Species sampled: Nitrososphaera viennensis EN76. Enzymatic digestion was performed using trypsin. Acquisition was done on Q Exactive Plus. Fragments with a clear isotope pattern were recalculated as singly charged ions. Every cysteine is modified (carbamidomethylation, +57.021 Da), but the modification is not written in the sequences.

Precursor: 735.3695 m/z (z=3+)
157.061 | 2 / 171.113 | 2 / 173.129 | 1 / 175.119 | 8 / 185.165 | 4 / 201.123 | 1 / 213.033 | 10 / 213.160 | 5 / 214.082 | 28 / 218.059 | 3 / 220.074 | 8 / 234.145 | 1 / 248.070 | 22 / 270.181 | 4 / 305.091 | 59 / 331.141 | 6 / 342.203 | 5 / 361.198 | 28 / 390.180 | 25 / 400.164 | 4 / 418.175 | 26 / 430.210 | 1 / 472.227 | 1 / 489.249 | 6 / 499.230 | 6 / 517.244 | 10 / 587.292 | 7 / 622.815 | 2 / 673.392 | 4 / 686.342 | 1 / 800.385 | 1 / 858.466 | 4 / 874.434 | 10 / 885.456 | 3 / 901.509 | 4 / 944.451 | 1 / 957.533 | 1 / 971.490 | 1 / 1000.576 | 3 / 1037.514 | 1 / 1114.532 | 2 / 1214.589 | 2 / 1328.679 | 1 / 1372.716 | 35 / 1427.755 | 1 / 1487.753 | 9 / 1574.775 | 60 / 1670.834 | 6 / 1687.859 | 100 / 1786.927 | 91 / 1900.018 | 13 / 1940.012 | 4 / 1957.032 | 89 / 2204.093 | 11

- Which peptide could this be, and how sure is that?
  1) SCGLVISDKIQEMRPEWR - secure

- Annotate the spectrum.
  175.119 is y1 | 361.198 is y2 | 587.292 is y4 | 874.434 is y6 | 622.815 is y9++ | 1372.716 is y10 | 1487.753 is y11 | 1574.775 is y12 | 1687.859 is y13 | 1786.927 is y14 | 1900.018 is y15 | 1957.032 is y16 | 248.070 is b2 | 305.091 is b3 | 418.175 is b4 | 517.244 is b5 | 472.227 is y3-H2O | 1670.834 is y13-NH3 | 885.456 is y14-NH3++ | 1940.012 is y16-NH3 | 400.164 is b4-H2O | 499.230 is b5-H2O | 220.074 is a2 | 390.180 is a4 | 489.249 is a5 | 2204.093 is p | 171.113 is int. GL | 173.129 is int. IS-CO | 185.165 is int. LV-CO | 201.123 is int. IS | 213.160 is int. LV | 218.059 is int. CG | 270.181 is int. GLV | 331.141 is int. CGL | 430.210 is int. CGLV

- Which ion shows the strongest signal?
  m/z 1687.859 is y13: the last 13 residues (ISDKIQEMRPEWR), charge 1+.